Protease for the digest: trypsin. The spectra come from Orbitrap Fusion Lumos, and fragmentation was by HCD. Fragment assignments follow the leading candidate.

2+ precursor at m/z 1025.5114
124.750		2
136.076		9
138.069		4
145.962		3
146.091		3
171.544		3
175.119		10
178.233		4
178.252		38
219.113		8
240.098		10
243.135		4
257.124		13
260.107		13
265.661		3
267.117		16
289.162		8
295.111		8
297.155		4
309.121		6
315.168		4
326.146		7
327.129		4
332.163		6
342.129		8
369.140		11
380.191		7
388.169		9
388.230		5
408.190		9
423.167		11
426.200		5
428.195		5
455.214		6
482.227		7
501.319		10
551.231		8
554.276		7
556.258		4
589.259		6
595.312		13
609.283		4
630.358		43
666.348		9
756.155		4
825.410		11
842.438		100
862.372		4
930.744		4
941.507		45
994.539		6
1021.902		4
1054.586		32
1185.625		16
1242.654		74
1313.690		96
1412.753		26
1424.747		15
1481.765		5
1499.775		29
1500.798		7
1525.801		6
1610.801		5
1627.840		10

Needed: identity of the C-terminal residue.
Arginine, i.e. R.

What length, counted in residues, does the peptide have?
Residue count: 18.

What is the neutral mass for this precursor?
2049.008 Da, obtained as 2 × (m/z − 1.00728).

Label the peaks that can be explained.
m/z 175.119: y1+
m/z 289.162: y2+
m/z 388.230: y3+
m/z 501.319: y4+
m/z 630.358: y5+
m/z 842.438: y7+
m/z 941.507: y8+
m/z 1054.586: y9+
m/z 1185.625: y10+
m/z 1242.654: y11+
m/z 1313.690: y12+
m/z 1412.753: y13+
m/z 1499.775: y14+
m/z 1627.840: y15+
m/z 295.111: b2+
m/z 423.167: b3+
m/z 551.231: b4+
m/z 825.410: y7-NH3+
m/z 1481.765: y14-H2O+
m/z 1610.801: y15-NH3+
m/z 267.117: a2+
m/z 243.135: EI internal
m/z 257.124: QQ internal
m/z 260.107: MQ internal
m/z 297.155: QSV-H2O internal
m/z 315.168: QSV internal
m/z 342.129: PDE internal
m/z 455.214: PDEI internal
m/z 136.076: Y immonium

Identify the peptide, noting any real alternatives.
YMQQSVAGMIVPDEIVNR
Match probability: 0.99
Competing matches: none in contention

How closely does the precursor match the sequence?
The error is +2.9 ppm relative to the theoretical m/z of 1025.5084.

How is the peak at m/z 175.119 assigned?
At m/z 175.119: y1+, corresponding to the last residue (R), charge 1+.

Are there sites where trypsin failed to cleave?
None were missed.